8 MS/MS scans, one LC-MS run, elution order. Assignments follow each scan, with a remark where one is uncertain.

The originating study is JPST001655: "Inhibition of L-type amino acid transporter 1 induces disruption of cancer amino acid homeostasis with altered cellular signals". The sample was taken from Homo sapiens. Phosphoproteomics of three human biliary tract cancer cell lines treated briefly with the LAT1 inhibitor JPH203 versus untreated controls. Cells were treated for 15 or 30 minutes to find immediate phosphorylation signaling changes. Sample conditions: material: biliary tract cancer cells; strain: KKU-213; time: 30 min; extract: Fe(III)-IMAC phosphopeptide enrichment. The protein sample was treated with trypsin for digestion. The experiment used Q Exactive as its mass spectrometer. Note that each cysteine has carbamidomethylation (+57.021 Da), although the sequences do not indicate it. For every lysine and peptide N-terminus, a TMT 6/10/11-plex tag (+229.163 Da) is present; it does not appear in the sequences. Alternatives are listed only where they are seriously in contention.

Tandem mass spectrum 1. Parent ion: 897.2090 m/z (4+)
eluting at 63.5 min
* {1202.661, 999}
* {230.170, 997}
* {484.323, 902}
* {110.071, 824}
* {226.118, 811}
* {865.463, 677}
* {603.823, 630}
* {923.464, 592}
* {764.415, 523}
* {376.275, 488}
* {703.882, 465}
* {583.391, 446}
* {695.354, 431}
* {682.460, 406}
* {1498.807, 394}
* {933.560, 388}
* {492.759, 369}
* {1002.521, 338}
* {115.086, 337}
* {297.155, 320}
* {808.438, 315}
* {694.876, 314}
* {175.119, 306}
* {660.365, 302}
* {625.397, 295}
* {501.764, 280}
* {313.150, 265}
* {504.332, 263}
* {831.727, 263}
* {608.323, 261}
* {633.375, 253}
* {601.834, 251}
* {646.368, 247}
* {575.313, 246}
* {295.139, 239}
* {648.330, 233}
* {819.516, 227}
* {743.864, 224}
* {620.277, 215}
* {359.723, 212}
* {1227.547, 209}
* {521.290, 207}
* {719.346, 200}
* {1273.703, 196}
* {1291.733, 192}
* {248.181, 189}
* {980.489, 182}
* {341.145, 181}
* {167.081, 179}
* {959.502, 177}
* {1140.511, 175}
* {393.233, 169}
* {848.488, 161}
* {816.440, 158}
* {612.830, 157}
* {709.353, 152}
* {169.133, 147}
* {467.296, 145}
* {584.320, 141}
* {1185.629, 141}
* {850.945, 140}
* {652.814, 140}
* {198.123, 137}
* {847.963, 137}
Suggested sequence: RVASGPS[Phospho]PGEGISPQSAQAPQAPGDNHVVPVLR at M+1, tentative, 60% / RVAS[Phospho]GPSPGEGISPQSAQAPQAPGDNHVVPVLR at M+1, doubtful, 30%
Assigned peaks for the leading candidate: 110.07 is imm(H), 175.12 is y1, 198.12 is internal PQ-CO, 226.12 is internal PQ, 230.17 is tag ion, 295.14 is internal SPQ-H2O, 297.16 is internal QAP, 313.15 is internal SPQ, 341.15 is internal PGEG, 467.30 is y4-NH3, 484.32 is y4, 575.31 is b10-H3PO4^2, 583.39 is y5, 601.83 is y11^2, 603.82 is b11-H3PO4^2, 620.28 is internal PGDNHV, 625.40 is b4-H2O, 652.81 is b11^2, 660.37 is b12-H3PO4^2, 682.46 is y6, 703.88 is b13-H3PO4^2, 709.35 is b12^2, 743.86 is b13-H2O^2, 816.44 is b15-H3PO4^2, 819.52 is y7, 933.56 is y8, 959.50 is b18-H3PO4^2, 1185.63 is y11-NH3, 1202.66 is y11, 1273.70 is y12, 1498.81 is y14

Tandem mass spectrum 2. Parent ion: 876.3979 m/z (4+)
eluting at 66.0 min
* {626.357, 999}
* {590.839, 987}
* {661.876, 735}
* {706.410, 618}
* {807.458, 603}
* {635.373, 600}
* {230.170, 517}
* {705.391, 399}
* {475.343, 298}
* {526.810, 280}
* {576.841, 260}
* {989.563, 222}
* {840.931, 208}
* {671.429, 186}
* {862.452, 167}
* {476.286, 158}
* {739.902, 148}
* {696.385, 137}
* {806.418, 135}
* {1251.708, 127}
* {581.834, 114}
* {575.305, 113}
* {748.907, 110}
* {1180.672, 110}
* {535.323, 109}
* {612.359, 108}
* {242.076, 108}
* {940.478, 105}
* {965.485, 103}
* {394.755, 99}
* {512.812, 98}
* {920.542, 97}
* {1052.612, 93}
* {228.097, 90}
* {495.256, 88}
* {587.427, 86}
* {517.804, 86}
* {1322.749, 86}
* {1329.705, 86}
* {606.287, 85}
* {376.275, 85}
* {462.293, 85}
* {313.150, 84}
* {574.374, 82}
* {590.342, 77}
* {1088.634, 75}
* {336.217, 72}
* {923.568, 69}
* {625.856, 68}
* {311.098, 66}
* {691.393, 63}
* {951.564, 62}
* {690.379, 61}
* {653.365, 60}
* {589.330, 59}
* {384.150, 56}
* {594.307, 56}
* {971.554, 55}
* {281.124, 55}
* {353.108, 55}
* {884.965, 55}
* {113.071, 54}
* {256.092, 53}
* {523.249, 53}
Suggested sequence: KGGSYTQAASSDS[Phospho]AQGS[Phospho]DVS[Phospho]LTACKV, fairly confident, 85% / KGGSYTQAAS[Phospho]SDSAQGS[Phospho]DVS[Phospho]LTACKV, doubtful, 5% / KGGSYTQAASS[Phospho]DSAQGS[Phospho]DVS[Phospho]LTACKV, doubtful, 5%
Assigned peaks for the leading candidate: 230.17 is tag ion, 394.76 is b4^2, 475.34 is y2, 476.29 is b5^2, 517.80 is b6-H2O^2, 526.81 is b6^2, 581.83 is b7-H2O^2, 587.43 is b1, 589.33 is internal ACK, 590.84 is b7^2, 626.36 is b8^2, 635.37 is y3, 653.37 is b9-NH3^2, 661.88 is b9^2, 690.38 is internal TACK, 696.39 is b10-H2O^2, 705.39 is b10^2, 706.41 is y4, 739.90 is b11-H2O^2, 748.91 is b11^2, 806.42 is b12^2, 807.46 is y5, 840.93 is b13-H3PO4^2, 920.54 is y6, 923.57 is a5, 940.48 is b15-H3PO4^2, 951.56 is b5, 989.56 is y7-H3PO4, 1052.61 is b6, 1088.63 is y8-H3PO4, 1180.67 is b7, 1251.71 is b8, 1322.75 is b9

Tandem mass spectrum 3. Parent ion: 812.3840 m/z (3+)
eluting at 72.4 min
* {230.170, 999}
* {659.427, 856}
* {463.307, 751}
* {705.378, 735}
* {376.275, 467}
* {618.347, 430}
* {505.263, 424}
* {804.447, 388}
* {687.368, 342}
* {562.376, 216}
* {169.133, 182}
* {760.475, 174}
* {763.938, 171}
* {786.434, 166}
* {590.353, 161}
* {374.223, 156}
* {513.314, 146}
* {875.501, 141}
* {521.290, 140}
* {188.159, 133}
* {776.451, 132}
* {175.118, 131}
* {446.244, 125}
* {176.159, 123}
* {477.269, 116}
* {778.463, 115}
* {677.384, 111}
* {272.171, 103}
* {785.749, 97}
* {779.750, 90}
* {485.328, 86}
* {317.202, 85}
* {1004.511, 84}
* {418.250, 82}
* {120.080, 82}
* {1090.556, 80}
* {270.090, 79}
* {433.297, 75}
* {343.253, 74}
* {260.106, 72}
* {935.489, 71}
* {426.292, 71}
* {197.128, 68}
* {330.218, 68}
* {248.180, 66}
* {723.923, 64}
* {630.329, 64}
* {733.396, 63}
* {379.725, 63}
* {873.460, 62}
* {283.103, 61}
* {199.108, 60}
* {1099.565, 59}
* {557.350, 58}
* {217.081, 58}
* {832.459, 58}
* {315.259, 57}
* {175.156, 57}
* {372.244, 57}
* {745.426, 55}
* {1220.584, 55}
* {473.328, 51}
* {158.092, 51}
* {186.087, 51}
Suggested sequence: GSMISVMS[Phospho]SEGNADTPVSK, leaning, 65% / GSMISVMSS[Phospho]EGNADTPVSK, doubtful, 35%
Assigned peaks for the leading candidate: 158.09 is internal NA-CO, 169.13 is internal PV-CO, 186.09 is internal NA, 197.13 is internal PV, 199.11 is internal TP, 217.08 is internal SE, 230.17 is tag ion, 330.22 is y4^2, 374.22 is b2, 376.28 is y1, 463.31 is y2, 477.27 is a3, 505.26 is b3, 562.38 is y3, 590.35 is a4, 618.35 is b4, 659.43 is y4, 677.38 is a5, 687.37 is b5-H2O, 705.38 is b5, 760.48 is y5, 776.45 is a6, 786.43 is b6-H2O, 804.45 is b6, 875.50 is y6, 935.49 is b7, 1004.51 is b8-H3PO4, 1220.58 is b10-H3PO4

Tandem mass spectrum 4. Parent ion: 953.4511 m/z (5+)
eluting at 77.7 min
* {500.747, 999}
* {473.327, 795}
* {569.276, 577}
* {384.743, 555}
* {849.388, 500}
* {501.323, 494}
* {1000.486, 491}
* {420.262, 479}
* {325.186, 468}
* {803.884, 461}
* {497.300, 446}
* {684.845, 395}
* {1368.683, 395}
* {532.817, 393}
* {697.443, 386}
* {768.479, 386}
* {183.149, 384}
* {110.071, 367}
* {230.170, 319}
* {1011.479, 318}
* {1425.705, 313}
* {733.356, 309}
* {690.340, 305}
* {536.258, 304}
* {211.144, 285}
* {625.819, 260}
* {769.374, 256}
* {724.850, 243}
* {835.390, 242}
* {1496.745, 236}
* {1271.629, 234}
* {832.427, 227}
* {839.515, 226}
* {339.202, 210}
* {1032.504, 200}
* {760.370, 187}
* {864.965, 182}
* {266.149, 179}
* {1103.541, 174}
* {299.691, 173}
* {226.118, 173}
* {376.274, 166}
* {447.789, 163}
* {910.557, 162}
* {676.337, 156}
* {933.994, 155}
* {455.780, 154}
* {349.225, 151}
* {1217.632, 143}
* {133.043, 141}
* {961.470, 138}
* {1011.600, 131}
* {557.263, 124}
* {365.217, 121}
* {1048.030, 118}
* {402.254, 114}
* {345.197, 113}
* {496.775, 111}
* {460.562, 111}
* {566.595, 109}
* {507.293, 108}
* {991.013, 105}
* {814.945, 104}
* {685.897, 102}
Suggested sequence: DREGPTDHLESACPLNLPLQNNHTAADMYLS[Phospho]PVRS[Phospho]PK at M+1, doubtful, 35% / DREGPTDHLESACPLNLPLQNN[Deamidated]HT[Phospho]AADMYLSPVRS[Phospho]PK, doubtful, 15% / DREGPTDHLESACPLNLPLQN[Deamidated]NHT[Phospho]AADMYLSPVRS[Phospho]PK, doubtful, 15% / DREGPTDHLESACPLNLPLQNNHTAADMY[Phospho]LSPVRS[Phospho]PK at M+1, doubtful, 10%
Assigned peaks for the leading candidate: 110.07 is imm(H), 133.04 is imm(C(cam)), 230.17 is tag ion, 266.15 is y4^3, 325.19 is internal PLN, 339.20 is internal PLQ, 345.20 is b1, 376.27 is y1, 447.79 is y6-H3PO4^2, 460.56 is b10^3, 473.33 is y2, 496.78 is y6^2, 500.75 is b7^2, 566.60 is b13^3, 569.28 is b8^2, 625.82 is b9^2, 690.34 is b10^2, 724.85 is b11-H2O^2, 760.37 is b12-H2O^2, 769.37 is b12^2, 849.39 is b13^2, 1000.49 is b7, 1011.48 is b16^2

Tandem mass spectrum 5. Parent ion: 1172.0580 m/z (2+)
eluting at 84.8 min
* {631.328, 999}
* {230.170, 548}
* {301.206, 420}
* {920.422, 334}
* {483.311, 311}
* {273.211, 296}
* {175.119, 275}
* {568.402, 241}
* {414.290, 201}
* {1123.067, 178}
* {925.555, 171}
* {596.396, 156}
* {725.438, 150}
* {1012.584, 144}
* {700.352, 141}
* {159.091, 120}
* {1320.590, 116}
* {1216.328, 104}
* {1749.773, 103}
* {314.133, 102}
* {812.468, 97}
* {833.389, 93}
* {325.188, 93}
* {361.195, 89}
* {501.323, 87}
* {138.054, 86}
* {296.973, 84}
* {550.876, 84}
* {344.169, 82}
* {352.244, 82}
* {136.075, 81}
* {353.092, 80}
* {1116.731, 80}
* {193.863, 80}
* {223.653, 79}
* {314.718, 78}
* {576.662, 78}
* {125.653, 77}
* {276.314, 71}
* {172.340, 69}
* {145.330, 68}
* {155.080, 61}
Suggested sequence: ALSIES[Phospho]LSPTDSSN[Deamidated]GVNWR, fairly confident, 90%
Assigned peaks: 159.09 is imm(W), 175.12 is y1, 230.17 is tag ion, 273.21 is a1, 301.21 is b1, 314.13 is internal PTD, 344.17 is y2-NH3, 361.20 is y2, 414.29 is b2, 483.31 is b3-H2O, 501.32 is b3, 596.40 is b4-H2O, 631.33 is y5, 725.44 is b5-H2O, 812.47 is b6-H3PO4, 833.39 is y7, 920.42 is y8, 925.56 is b7-H3PO4, 1012.58 is b8-H3PO4, 1123.07 is precursor-H3PO4^2, 1320.59 is y12

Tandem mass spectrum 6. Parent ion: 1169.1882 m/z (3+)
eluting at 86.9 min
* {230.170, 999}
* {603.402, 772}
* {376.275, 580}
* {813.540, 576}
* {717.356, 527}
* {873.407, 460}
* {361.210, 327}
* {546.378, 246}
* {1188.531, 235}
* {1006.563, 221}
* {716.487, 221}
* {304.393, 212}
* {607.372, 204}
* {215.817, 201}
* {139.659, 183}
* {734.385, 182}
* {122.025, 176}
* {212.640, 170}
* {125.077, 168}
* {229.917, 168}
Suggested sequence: MQNNSS[Phospho]PSIS[Phospho]PNTSFTSDGSPS[Phospho]PLGGIK, doubtful, 10% / MQNNSS[Phospho]PSISPNTSFTSDGS[Phospho]PS[Phospho]PLGGIK, doubtful, 10% / MQNNSS[Phospho]PSIS[Phospho]PNTSFTSDGS[Phospho]PSPLGGIK, doubtful, 5%
Assigned peaks for the leading candidate: 230.17 is tag ion, 361.21 is b1, 376.28 is y1, 546.38 is y3, 603.40 is y4, 716.49 is y5, 717.36 is b4, 813.54 is y6, 873.41 is b6-H3PO4

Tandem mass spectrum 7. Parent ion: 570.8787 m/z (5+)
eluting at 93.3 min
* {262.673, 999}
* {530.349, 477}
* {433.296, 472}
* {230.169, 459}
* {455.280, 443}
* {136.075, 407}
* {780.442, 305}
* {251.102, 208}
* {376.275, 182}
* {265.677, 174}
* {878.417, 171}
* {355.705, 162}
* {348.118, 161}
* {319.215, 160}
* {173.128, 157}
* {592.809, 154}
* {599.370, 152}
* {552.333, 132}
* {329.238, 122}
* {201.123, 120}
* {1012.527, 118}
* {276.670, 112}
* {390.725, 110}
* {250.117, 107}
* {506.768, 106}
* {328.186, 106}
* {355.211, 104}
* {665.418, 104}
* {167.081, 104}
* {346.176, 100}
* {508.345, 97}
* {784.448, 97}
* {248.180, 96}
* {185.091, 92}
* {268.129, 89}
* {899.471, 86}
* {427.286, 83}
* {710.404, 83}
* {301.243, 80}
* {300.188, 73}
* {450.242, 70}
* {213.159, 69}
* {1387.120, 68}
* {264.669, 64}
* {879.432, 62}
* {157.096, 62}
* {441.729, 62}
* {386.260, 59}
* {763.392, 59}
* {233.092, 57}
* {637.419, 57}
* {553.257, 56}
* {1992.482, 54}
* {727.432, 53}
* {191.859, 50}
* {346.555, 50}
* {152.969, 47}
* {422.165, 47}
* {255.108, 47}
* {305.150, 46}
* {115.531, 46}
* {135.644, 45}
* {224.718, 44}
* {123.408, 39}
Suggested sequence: VGS[Phospho]PLDYSLVDLPSTNGQS[Phospho]PGK at M+1, fairly confident, 95%
Assigned peaks: 136.08 is imm(Y), 157.10 is internal PS-CO, 167.08 is internal PS-H2O, 173.13 is internal SL-CO, 185.09 is internal PS, 201.12 is internal SL, 213.16 is internal LV, 230.17 is tag ion, 233.09 is internal YS-H2O, 251.10 is internal YS, 265.68 is y3^2, 300.19 is y4-H3PO4^2, 301.24 is a1, 328.19 is internal LVD, 329.24 is b1, 376.28 is y1, 386.26 is b2, 433.30 is y2, 455.28 is b3-H3PO4, 530.35 is y3, 552.33 is b4-H3PO4, 553.26 is b3, 599.37 is y4-H3PO4, 665.42 is b5-H3PO4, 727.43 is y5-H3PO4, 763.39 is b5, 780.44 is b6-H3PO4, 784.45 is y6-H3PO4, 878.42 is b6

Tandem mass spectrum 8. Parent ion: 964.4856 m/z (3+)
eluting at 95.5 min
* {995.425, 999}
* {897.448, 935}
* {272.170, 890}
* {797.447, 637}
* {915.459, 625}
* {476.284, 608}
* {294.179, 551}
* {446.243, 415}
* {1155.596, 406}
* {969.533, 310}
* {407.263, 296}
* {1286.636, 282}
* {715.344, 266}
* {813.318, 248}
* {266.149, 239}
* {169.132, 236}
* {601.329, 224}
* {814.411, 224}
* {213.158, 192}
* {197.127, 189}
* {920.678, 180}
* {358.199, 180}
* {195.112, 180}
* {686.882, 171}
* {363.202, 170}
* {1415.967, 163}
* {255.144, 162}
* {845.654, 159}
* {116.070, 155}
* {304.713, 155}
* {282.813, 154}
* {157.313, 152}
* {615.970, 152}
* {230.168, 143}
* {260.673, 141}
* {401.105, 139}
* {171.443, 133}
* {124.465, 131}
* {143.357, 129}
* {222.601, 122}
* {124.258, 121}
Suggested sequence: T[Phospho]N[Deamidated]SAEVTPPVLSVMGEATPVSIEPR, fairly confident, 90%
Assigned peaks: 169.13 is internal PV-CO, 195.11 is internal PP, 197.13 is internal PV, 213.16 is internal VL, 230.17 is tag ion, 255.14 is y2-NH3, 272.17 is y2, 294.18 is internal PPV, 407.26 is internal PPVL, 601.33 is y5, 715.34 is b5-H3PO4, 797.45 is y7, 813.32 is b5, 814.41 is b6-H3PO4, 915.46 is b7-H3PO4, 969.53 is y9, 995.43 is b7-H2O, 1155.60 is y11, 1286.64 is y12